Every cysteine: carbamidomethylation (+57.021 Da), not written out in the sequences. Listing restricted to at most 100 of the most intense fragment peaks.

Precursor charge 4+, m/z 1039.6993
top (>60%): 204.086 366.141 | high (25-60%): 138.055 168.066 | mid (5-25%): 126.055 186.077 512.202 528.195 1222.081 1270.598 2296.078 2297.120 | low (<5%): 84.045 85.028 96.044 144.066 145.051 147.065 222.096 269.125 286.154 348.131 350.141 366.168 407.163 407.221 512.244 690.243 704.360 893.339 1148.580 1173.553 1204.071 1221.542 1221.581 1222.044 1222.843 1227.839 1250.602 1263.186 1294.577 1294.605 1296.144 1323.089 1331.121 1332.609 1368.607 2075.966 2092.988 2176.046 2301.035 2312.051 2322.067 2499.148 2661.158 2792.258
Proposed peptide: unknown

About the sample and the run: Species sampled: Schistosoma haematobium. Conditions of this sample: run type: fraction series; strain: Egyptian strain; extract: OFFGEL fraction, trypsin digest; fraction: 10. Digested with trypsin. What were the spectra measured on? TripleTOF 5600.